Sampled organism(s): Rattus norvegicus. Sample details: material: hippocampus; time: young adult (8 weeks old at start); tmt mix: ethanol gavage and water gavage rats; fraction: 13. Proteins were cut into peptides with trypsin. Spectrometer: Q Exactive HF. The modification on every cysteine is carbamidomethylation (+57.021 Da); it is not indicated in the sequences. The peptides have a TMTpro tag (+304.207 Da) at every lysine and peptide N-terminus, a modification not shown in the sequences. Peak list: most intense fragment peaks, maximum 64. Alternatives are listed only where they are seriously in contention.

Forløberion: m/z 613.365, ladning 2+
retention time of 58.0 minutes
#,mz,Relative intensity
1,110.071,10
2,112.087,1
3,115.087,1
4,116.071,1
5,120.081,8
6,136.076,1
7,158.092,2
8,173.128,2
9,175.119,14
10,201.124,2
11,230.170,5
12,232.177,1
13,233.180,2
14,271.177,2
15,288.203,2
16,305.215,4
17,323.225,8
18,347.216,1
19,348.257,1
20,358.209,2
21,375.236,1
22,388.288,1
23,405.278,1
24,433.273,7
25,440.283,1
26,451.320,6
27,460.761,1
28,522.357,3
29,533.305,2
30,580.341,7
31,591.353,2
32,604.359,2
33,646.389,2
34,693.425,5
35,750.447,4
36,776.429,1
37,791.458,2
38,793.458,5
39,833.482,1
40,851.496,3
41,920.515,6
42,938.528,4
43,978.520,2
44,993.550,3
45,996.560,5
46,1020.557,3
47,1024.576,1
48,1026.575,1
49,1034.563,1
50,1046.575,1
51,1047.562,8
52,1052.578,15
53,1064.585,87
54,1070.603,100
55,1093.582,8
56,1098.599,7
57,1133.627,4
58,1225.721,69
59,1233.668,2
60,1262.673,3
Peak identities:
* 175.119 = y1 +R
* 288.203 = y2 +L
* 375.236 = y3 +S
* 533.305 = y5 +GT
* 646.389 = y6 +L
* 793.458 = y7 +F
* 433.273 = b1 +Q
* 580.341 = b2 +F
* 693.425 = b3 +L
* 750.447 = b4 +G
* 851.496 = b5 +T
* 938.528 = b6 +S
* 158.092 = y1-NH3
* 271.177 = y2-NH3
* 358.209 = y3-NH3
* 776.429 = y7-NH3
* 833.482 = b5-H2O
* 920.515 = b6-H2O
* 405.278 = a1
* 604.359 = prec-H2O²⁺
* 1225.721 = prec
* 112.087 = Imm-R-NH3
* 120.081 = Imm-F
* 305.215 = intact tag
Rank 1: QFLGTSLR - high, 99%
PTMs: only the fixed ones
Calculated monoisotopic mass: 1224.7151 Da
Backbone bonds with an ion: 7 of 7
Protein match: N-acetylgalactosamine-6-sulfatase (Galns, Q32KJ6)
Position in protein: 246-253
Measured neutral mass: 1224.715 Da
Stretches of unproven order: none